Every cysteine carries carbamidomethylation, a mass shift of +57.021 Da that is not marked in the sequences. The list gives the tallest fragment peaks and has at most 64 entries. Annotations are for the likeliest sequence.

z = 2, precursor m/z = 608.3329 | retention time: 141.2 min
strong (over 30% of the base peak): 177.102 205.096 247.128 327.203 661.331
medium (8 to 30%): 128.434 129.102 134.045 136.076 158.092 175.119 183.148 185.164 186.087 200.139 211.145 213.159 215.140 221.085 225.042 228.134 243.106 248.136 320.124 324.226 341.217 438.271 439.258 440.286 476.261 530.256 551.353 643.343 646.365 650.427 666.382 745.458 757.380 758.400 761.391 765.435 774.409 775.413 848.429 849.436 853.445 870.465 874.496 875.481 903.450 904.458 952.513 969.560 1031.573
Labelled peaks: {"y(2)": 247.128, "a(2)": 177.102, "b(2)": 205.096, "internal NLV": 327.203, "internal PLLNL": 551.353, "b(3)": 320.124, "b(8)-NH3": 853.445, "b(8)": 870.465, "y(1)": 134.045, "b(7)": 757.380, "internal LNLV": 440.286, "b(6)": 643.343, "internal PLLN": 438.271, "internal PLL": 324.226, "b(9)-NH3": 952.513, "b(5)": 530.256, "internal LLN": 341.217}
Match: GFDPLLNLVLD, probability 99%
Error: -2.8 ppm; Backbone bonds with an ion: 8 of 10; Protein: U6 snRNA-associated Sm-like protein LSm7 (Lsm7, G3HFB8); Residues: 40-50; Protein's organism: Cricetulus griseus; Residues whose order the peaks leave open: G1-F2, P4-L5

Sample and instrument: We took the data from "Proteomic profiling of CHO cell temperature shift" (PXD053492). The origin of the sample is Cricetulus griseus. The protein sample was treated with trypsin for digestion. Tandem mass spectra were obtained on Orbitrap Eclipse by means of HCD fragmentation.